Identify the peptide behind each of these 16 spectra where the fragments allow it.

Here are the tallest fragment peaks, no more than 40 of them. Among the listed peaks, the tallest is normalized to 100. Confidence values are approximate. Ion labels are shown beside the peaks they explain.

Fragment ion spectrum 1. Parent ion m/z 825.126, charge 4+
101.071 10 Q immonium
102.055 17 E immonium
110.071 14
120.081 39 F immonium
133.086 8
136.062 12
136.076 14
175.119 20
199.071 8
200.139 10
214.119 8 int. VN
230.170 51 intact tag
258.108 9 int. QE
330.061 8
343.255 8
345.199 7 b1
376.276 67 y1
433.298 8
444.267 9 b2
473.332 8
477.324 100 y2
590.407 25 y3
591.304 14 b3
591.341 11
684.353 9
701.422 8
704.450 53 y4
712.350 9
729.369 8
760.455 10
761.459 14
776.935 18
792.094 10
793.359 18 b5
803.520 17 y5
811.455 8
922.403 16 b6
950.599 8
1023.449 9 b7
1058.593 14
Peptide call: (tmt)-DVM(ox)SDETNNEETES(ph)PSQEFVNITK(tmt)
ID confidence: likely, 75%
Also possible: (tmt)-DVM(ox)SDETNNEETESPS(ph)QEFVNITK(tmt), unlikely, 15%; (tmt)-DVM(ox)SDETNNEET(ph)ESPSQEFVNITK(tmt), unlikely, 10%
Same sequence; the site is what is uncertain.

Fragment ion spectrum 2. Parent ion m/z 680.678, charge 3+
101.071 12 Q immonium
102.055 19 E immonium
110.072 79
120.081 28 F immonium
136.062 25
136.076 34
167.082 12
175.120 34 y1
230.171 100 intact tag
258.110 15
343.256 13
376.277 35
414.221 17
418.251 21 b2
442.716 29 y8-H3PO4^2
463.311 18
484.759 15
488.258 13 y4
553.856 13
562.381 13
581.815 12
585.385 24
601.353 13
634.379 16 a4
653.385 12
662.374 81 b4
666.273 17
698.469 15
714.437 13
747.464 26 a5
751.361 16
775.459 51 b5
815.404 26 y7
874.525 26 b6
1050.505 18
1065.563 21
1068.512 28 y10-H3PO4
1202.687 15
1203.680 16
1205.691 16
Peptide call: (tmt)-STPFIVPSS(ph)PTEQGQR
ID confidence: probable, 85%
Calculated monoisotopic mass: 2038.9928 Da

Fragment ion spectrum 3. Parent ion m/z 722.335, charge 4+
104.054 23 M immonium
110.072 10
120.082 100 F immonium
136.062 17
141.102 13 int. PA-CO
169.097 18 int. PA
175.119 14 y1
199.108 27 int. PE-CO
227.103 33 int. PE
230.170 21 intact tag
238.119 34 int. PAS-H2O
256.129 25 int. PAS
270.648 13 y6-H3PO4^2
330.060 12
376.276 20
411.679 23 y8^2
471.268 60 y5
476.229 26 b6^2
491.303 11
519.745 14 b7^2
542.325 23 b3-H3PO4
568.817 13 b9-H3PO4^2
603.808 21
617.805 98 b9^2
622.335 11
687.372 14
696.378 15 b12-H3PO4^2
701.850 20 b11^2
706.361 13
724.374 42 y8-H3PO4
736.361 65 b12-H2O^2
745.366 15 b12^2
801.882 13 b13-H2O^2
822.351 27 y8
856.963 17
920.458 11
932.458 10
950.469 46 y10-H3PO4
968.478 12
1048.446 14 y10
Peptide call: (tmt)-SRS(ph)PVDSPVPASMFAPEPSS(ph)PGAAR
ID confidence: likely, 80%
Also possible: (tmt)-S(ph)RSPVDSPVPASMFAPEPSS(ph)PGAAR, unlikely, 10%
Same sequence; the site is what is uncertain.

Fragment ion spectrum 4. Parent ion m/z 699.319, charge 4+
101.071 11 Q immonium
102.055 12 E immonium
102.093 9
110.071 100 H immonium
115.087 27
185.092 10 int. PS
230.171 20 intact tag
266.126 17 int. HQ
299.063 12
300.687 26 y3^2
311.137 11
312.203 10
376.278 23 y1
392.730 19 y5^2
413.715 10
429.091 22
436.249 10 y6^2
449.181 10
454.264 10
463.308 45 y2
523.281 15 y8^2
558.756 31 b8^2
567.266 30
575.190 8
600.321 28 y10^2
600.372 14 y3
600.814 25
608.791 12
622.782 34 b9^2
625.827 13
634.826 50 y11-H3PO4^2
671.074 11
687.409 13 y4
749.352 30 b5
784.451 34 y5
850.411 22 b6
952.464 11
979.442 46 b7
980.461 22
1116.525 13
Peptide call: (tmt)-DSSTETEHQPSS(ph)PGSSSPSHSK(tmt)
ID confidence: probable, 85%
Also possible: (tmt)-DSSTETEHQPS(ph)SPGSSSPSHSK(tmt), unlikely, 10%
Same sequence; the site is what is uncertain.
Calculated monoisotopic mass: 2793.2496 Da

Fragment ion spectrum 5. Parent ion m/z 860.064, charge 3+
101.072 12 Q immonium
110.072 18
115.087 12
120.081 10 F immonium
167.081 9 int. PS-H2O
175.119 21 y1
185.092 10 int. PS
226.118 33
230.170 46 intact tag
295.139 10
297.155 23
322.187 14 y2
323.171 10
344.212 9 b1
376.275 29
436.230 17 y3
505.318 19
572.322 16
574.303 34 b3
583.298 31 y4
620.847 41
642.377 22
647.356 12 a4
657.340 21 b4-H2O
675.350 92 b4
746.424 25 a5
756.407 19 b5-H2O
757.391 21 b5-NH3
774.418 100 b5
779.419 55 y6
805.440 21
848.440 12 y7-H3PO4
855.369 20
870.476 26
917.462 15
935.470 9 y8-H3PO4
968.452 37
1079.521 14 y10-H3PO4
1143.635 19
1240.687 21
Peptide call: (tmt)-NTETVPSQNNSGSSS(ph)PVFNFR
ID confidence: probable, 95%
Calculated monoisotopic mass: 2577.1700 Da

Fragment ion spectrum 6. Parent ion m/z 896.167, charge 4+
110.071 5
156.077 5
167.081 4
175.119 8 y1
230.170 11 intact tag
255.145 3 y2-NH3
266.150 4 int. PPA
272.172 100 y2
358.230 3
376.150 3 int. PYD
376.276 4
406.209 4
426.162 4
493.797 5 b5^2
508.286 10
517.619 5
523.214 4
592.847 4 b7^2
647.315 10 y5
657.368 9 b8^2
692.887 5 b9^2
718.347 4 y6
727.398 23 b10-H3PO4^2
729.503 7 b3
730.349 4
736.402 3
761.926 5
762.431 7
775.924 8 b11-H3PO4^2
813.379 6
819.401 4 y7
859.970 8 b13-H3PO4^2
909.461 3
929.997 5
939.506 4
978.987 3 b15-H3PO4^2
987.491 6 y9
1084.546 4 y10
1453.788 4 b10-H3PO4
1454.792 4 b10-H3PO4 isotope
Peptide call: (tmt)-AAK(tmt)PC(cam)PTEAS(ph)PPAAS(ph)PSGDSPPATAPYDPR
ID confidence: likely, 75%
Also possible: (tmt)-AAK(tmt)PC(cam)PTEAS(ph)PPAASPSGDS(ph)PPATAPYDPR, unlikely, 20%
Same sequence; the site is what is uncertain.

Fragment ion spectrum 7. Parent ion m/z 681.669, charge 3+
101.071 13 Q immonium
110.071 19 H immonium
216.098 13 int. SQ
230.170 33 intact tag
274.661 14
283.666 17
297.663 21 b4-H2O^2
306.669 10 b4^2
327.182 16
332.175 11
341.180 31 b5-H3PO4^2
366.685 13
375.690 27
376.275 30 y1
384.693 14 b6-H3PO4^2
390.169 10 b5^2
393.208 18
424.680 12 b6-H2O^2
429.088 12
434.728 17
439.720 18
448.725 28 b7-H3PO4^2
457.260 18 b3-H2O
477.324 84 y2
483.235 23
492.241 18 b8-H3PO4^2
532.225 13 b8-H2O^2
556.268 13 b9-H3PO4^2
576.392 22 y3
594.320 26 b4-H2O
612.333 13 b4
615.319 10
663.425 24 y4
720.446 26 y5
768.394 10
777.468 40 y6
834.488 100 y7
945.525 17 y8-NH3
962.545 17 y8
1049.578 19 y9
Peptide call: (tmt)-ASSHS(ph)SQSQGGGSVTK(tmt)
ID confidence: probable, 90%
Calculated monoisotopic mass: 2041.9836 Da

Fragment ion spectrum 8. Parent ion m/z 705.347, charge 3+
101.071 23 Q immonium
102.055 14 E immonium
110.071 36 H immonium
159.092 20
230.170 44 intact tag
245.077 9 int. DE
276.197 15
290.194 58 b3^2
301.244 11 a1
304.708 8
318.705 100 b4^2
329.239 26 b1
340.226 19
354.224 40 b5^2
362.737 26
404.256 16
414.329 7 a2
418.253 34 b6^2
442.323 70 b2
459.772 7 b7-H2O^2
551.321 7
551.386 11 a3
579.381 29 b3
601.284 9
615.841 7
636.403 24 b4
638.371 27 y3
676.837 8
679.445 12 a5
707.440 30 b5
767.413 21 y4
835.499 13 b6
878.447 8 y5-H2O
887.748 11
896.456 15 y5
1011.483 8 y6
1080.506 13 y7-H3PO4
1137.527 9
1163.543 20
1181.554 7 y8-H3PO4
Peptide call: (tmt)-VLHGAQTS(ph)DEEK(tmt)DF
ID confidence: possible, 55%
Also possible: (tmt)-VLHGAQT(ph)SDEEK(tmt)DF, possible, 40%
Same sequence; the site is what is uncertain.

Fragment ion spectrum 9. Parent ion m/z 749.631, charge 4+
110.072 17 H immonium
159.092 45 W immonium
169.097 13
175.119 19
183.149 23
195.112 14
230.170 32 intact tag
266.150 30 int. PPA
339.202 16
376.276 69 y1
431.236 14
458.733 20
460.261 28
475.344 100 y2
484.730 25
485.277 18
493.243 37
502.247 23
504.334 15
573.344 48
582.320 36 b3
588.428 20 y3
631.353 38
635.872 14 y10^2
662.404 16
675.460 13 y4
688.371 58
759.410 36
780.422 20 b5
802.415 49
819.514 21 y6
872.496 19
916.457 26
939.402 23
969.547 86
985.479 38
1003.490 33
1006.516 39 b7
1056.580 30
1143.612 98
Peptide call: (tmt)-HSQPTPEPQS(ph)PTEPPAWGSSIVK(tmt)
ID confidence: probable, 85%
Calculated monoisotopic mass: 2994.4894 Da

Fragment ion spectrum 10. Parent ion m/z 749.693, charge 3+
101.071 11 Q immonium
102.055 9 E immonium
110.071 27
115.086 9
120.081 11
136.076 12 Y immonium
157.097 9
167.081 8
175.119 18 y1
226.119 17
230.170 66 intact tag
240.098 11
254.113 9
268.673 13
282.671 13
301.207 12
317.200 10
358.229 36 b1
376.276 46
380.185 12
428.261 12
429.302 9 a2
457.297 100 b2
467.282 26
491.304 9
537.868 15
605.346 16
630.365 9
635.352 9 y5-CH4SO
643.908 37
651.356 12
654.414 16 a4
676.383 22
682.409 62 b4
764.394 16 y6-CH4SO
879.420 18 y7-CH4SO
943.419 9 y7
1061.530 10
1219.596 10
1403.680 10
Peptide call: (tmt)-QVPQPS(ph)SASLDEYTLM(ox)R
ID confidence: unlikely, 30%
Also possible: (tmt)-QVPQPSS(ph)ASLDEYTLM(ox)R, unlikely, 30%; (tmt)-QVPQPSSAS(ph)LDEYTLM(ox)R, unlikely, 25%; (tmt)-QVPQPSSASLDEY(ph)TLM(ox)R, unlikely, 5%
Same sequence; the site is what is uncertain.

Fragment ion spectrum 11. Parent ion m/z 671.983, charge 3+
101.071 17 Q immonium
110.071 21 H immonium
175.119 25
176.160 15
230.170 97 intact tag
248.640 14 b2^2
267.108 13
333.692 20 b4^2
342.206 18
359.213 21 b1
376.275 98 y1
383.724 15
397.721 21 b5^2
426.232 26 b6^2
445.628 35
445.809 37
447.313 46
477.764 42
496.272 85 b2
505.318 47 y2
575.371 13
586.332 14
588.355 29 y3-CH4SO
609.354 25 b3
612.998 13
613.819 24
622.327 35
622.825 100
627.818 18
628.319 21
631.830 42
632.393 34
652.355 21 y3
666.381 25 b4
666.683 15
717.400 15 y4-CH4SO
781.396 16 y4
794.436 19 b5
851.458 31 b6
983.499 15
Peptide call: (tmt)-EHLGQGSS(ph)QEM(ox)EK(tmt)
ID confidence: possible, 55%
Also possible: (tmt)-EHLGQGS(ph)SQEM(ox)EK(tmt), possible, 45%
Same sequence; the site is what is uncertain.

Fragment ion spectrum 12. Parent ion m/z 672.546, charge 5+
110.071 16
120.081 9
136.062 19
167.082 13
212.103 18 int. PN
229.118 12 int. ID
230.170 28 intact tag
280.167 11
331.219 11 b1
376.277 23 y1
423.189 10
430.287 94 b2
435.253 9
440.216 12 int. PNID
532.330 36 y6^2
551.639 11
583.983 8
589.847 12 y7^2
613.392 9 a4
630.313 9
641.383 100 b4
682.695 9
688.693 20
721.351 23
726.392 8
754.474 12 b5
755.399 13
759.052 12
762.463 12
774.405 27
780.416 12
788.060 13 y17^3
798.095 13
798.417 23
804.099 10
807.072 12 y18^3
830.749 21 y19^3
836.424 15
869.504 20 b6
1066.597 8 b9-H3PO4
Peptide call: (tmt)-TVPNIDAGS(ph)IISDTERSDDGK(tmt)ESGK(tmt)
ID confidence: possible, 50%
Also possible: (tmt)-TVPNIDAGSIIS(ph)DTERSDDGK(tmt)ESGK(tmt), unlikely, 20%; (tmt)-TVPNIDAGSIISDTERS(ph)DDGK(tmt)ESGK(tmt), unlikely, 15%; (tmt)-TVPNIDAGSIISDT(ph)ERSDDGK(tmt)ESGK(tmt), unlikely, 5%
Same sequence; the site is what is uncertain.

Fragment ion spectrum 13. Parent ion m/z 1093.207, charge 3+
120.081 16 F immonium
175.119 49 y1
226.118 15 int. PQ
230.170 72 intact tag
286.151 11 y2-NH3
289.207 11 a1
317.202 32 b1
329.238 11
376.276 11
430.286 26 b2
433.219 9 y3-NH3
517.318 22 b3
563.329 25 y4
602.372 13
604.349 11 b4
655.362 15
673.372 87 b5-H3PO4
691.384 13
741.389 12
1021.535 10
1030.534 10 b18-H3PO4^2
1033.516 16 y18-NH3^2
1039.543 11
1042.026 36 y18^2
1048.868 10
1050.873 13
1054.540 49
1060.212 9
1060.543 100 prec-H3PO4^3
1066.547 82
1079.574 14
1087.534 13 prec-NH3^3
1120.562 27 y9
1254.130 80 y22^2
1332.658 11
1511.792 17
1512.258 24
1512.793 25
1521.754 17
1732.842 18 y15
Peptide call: (tmt)-SLSSS(ph)PQAQPPRPAELSDEEVAELFQR
ID confidence: probable, 90%
Calculated monoisotopic mass: 3276.5867 Da

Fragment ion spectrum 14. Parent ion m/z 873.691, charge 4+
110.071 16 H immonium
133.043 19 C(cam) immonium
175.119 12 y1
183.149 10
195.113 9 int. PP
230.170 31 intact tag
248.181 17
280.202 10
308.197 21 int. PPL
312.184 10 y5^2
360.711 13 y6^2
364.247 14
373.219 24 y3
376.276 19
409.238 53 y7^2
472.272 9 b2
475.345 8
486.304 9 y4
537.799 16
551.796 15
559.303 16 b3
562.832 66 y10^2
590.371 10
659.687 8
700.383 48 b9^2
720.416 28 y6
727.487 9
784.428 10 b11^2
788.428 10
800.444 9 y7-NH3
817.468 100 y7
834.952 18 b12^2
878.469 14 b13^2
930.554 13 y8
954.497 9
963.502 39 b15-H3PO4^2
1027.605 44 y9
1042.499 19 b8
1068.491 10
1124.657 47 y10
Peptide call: (tmt)-NQSPAEADK(tmt)PATSTS(ph)PSC(cam)PPLPPHLPTR
ID confidence: likely, 75%
Also possible: (tmt)-NQSPAEADK(tmt)PATSTSPS(ph)C(cam)PPLPPHLPTR, unlikely, 10%; (tmt)-NQSPAEADK(tmt)PATST(ph)SPSC(cam)PPLPPHLPTR, unlikely, 10%
Same sequence; the site is what is uncertain.

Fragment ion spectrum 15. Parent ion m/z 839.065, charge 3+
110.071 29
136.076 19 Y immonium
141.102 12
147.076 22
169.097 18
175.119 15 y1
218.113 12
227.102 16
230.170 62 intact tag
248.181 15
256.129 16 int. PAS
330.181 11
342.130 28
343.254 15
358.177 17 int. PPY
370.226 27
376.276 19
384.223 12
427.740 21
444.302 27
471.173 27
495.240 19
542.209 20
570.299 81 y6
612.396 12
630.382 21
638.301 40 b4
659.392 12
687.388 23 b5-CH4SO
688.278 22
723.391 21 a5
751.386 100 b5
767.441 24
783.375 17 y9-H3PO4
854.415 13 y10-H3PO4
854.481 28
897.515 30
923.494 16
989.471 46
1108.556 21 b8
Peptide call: (tmt)-SM(ox)SSIPPYPASSLAGSS(ph)PPGSGR
ID confidence: likely, 70%
Also possible: (tmt)-SM(ox)SSIPPYPASSLAGS(ph)SPPGSGR, unlikely, 20%
Same sequence; the site is what is uncertain.

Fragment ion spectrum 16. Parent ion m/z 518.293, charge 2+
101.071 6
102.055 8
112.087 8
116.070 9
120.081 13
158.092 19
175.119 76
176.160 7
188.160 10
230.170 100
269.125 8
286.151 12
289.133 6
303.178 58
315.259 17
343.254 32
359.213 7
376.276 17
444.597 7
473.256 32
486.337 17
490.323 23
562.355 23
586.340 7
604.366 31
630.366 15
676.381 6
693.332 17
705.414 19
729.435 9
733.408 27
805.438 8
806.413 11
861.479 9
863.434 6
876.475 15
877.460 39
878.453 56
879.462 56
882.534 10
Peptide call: no reliable match

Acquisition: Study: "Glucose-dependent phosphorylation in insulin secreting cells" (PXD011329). The sample is from Rattus norvegicus. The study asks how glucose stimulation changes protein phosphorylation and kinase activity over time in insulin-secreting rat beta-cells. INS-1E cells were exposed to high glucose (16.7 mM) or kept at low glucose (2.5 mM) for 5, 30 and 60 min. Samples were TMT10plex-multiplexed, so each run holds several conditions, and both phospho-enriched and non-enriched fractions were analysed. The enzyme used for digestion was trypsin. These spectra were measured on LTQ Orbitrap Elite.